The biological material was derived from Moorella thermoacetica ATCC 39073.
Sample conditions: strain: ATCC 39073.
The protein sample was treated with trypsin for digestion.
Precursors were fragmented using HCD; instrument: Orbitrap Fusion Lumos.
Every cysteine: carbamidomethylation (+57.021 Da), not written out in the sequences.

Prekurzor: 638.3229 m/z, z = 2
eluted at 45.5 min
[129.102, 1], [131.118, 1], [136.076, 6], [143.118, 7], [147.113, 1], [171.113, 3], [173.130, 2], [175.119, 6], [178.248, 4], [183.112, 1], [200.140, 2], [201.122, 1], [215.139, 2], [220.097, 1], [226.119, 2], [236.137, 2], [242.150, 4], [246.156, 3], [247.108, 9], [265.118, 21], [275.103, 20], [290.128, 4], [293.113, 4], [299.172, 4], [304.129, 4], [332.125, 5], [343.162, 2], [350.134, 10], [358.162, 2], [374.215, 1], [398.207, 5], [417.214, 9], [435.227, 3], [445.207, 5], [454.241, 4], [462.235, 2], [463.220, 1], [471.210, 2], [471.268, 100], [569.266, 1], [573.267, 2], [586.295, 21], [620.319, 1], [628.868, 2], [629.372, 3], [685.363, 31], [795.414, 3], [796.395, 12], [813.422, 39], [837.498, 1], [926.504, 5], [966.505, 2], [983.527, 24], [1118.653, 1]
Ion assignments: immonium Y 136.076, GL-CO internal 143.118, GL internal 171.113, y1 175.119, PQ internal 226.119, LQ internal 242.150, y2 246.156, a2 265.118, b2-H2O 275.103, b2 293.113, GLQ internal 299.172, b3-H2O 332.125, QVD internal 343.162, b3 350.134, y3 374.215, y7-H2O++ 398.207, a4 435.227, b4-H2O 445.207, y4-NH3 454.241, YGLQ internal 462.235, b4 463.220, y4 471.268, y5-NH3 569.266, b5-H2O 573.267, y5 586.295, y6 685.363, y7-H2O 795.414, y7-NH3 796.395, y7 813.422, y8 926.504, y9-NH3 966.505, y9 983.527
Possible peptides:
1) EYGLQVDPQAR (prob. 0.99)
Theoretical neutral mass: 1274.6255 Da; Precursor mass error: +4.5 ppm; Share of listed intensity explained: 86%; Order not shown by the fragments: E1-Y2